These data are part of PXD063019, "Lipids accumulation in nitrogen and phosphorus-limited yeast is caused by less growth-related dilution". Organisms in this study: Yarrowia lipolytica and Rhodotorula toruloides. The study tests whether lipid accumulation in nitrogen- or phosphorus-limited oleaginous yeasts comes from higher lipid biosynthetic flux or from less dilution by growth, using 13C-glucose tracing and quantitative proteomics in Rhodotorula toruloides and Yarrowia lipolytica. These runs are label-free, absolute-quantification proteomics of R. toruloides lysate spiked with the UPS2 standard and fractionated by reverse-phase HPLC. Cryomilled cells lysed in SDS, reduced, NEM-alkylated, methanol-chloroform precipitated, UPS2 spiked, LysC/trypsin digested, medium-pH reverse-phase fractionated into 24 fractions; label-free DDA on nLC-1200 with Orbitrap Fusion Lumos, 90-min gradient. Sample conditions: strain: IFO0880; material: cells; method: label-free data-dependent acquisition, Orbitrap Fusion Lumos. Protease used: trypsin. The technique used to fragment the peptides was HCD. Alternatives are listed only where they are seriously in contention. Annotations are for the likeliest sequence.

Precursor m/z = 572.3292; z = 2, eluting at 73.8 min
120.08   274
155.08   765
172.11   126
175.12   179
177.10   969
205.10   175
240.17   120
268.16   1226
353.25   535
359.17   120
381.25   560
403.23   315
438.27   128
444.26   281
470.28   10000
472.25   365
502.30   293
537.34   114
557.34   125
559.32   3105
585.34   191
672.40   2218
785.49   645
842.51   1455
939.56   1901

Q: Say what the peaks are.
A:
mz,ion
175.12,y1 +R
403.23,y3 +VE
502.30,y4 +V
559.32,y5 +G
672.40,y6 +I
785.49,y7 +L
842.51,y8 +G
939.56,y9 +P
470.28,y9++
205.10,b2 +GF
359.17,b4 +PG
472.25,b5 +L
585.34,b6 +I
177.10,a2
444.26,a5
557.34,a6
155.08,internal PG
268.16,internal PGL
381.25,internal PGLI
438.27,internal PGLIG
537.34,internal PGLIGV
120.08,imm. F

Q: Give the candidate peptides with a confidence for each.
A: {"GFPGLIGVVER": 0.99}

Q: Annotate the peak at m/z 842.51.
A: At m/z 842.51: y8, corresponding to the last 8 residues (GLIGVVER), charge 1+.

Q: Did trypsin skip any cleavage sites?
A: None were missed.